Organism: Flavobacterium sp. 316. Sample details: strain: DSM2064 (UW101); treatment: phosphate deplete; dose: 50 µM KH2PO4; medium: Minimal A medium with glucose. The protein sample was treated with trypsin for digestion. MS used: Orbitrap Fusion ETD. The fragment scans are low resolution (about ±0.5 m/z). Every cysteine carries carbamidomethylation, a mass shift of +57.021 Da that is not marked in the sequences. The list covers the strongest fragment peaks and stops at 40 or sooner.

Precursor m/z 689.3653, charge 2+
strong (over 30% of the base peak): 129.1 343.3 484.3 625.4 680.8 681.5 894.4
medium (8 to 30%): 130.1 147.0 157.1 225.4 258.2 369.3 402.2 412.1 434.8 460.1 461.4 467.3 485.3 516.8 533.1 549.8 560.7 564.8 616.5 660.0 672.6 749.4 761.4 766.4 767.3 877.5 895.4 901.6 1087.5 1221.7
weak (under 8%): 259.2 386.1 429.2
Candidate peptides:
  RIVDYRDNAQK (99%)
PTMs: none
Chemical formula: C58H96N20O19
Calculated mass: 1376.7161 Da
Precursor error: -0.0 ppm
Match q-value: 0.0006
Matched peaks: 147.0 (y1+), 894.4 (y7+), 1221.7 (y10+), 369.3 (b3+), 484.3 (b4+), 402.2 (b6++), 516.8 (b8++), 616.5 (b10++), 258.2 (y2-NH3+), 467.3 (b4-NH3+), 129.1 (a1+), 680.8 (precursor-H2O++), 485.3 (b4+ M+1), 895.4 (y7+ M+1)